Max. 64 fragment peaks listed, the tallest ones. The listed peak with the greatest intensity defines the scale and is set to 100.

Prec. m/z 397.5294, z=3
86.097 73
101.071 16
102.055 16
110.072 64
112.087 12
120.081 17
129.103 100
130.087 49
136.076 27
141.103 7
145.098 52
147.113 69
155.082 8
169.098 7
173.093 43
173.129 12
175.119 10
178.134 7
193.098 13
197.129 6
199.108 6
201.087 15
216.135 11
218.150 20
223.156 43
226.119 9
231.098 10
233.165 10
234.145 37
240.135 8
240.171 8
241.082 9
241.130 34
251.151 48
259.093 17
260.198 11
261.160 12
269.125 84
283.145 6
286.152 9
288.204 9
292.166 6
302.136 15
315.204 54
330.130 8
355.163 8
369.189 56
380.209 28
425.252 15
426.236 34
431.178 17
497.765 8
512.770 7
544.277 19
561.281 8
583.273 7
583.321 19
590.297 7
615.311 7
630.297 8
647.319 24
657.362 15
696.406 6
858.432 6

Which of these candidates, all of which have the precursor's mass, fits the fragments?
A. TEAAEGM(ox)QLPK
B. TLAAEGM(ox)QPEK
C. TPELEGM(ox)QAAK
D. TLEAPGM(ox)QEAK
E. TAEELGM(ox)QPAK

Option E, TAEELGM(ox)QPAK.

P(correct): 0.99
Identified fragments:
86.097,immonium L/I
101.071,immonium Q
102.055,immonium E
129.103,y1-H2O
130.087,y1-NH3
145.098,a2
147.113,y1
155.082,b2-H2O
173.093,b2
218.150,y2
302.136,b3
315.204,y3
330.130,internal AEE
425.252,y4-H2O
426.236,y4-NH3
431.178,b4
583.273,b6-H2O
583.321,y6-CH4SO
590.297,y5
630.297,y6-NH3
647.319,y6
696.406,y7-CH4SO